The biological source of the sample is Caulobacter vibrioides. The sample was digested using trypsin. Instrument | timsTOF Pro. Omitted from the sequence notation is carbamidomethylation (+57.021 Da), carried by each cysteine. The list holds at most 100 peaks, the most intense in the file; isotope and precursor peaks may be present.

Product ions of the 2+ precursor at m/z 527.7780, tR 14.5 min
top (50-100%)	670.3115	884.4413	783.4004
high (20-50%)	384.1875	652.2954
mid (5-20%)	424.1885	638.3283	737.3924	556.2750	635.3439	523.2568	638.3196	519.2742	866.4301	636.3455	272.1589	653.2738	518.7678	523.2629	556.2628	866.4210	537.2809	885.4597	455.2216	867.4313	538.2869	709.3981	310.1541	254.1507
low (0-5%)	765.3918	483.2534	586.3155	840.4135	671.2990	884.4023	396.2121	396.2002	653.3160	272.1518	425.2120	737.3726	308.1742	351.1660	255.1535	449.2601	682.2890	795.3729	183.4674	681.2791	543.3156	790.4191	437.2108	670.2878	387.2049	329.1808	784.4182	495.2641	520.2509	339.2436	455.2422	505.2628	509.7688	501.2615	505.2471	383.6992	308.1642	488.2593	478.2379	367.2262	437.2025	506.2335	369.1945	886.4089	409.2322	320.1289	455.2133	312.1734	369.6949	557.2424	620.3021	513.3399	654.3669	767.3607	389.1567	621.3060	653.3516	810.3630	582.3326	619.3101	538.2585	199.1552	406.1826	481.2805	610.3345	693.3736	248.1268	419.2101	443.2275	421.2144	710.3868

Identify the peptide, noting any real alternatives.
GITINTAHVE
Conf.: almost certain

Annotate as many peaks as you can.
y_3 384.19 | y_4 455.22 | y_5 556.28 | y_6 670.31 | y_7 783.40 | y_8 884.44 | b_3 272.16 | y_4-H2O 437.21 | y_5-H2O 538.26 | y_6-H2O 652.30 | y_7-H2O 765.39 | y_8-H2O 866.43 | b_3-H2O 254.15 | b_7-H2O 653.35 | b_8-H2O 790.42 | b_8-NH3++ 396.20 | precursor-H2O++ 518.77 | int(TIN) 329.18 | int(NTAH) 424.19 | precursor-H2O++ 13C 519.27 | y_8-H2O 13C 867.43

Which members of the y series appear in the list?
y3, y4, y5, y6, y7 and y8.

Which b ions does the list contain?
b3.

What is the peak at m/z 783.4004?
That's y_7 at m/z 783.4004, in other words the last 7 residues (INTAHVE), charge 1+.